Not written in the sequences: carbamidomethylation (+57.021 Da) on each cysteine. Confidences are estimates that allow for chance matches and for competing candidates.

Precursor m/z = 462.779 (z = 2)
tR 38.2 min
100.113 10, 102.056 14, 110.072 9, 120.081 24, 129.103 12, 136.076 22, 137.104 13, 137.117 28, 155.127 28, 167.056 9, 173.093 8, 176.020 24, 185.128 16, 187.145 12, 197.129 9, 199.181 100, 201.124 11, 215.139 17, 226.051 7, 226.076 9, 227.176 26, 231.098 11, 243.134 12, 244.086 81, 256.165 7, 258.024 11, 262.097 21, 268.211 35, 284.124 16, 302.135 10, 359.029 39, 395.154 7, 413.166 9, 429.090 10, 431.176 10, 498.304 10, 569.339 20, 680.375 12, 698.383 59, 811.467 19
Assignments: y1 +K[+8.0142] (155.127); y2 +L (268.211); y4 +TE (498.304); y5 +A (569.339); y6 +E (698.383); y7 +L (811.467); b2 +LL (227.176); y1-H2O (137.117); y6-H2O (680.375); a2 (199.181); internal EAT-H2O (284.124); internal EAT (302.135); internal EATE (431.176); imm. E (102.056)
Rank 1: LLEATELK[+8.0142], 99%
Modified residues: a heavy SILAC label on K8 | Theoretical neutral mass: 923.5419 Da | Measured neutral mass: 923.543 Da

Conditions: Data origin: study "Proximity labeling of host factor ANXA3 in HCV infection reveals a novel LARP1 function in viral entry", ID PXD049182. Conditions of this sample: organism: Homo sapiens; hepatitis C virus; strain: Huh7.5; material: cell lysate streptavidin pull-down; extract: biotinylated proteins, streptavidin enrichment, in-gel trypsin digest. For digestion, trypsin was used. MS instrument: Q Exactive | fragmentation: HCD.